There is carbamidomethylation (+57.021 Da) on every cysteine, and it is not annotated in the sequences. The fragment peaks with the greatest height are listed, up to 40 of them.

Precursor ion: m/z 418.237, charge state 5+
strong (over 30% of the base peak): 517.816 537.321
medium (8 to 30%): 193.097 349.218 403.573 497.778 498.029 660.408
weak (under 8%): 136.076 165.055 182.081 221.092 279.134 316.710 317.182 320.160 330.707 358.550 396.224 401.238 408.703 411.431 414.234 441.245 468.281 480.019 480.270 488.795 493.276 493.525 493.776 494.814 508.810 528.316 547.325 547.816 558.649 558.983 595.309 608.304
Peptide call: VAKDPSGKPINVLEQHIKN - toss-up, 55%
Fragment annotation: y7(2+) 441.245 | y15(3+) 558.649 | b4 414.234 | b4-H2O 396.224 | b5-H2O 493.276 | y15(3+)+i 558.983

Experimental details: The specimen is from Chlamydomonas reinhardtii. Co-fractionation and crosslinking mass spectrometry to discover conserved protein complexes in Chlamydomonas reinhardtii. A native cell extract was separated by size exclusion chromatography. Each fraction was crosslinked with DSSO and digested with trypsin or chymotrypsin, and each digest was run twice. Protein digestion was performed with chymotrypsin. Instrument used: Orbitrap Fusion Lumos. Fragmentation used: CID.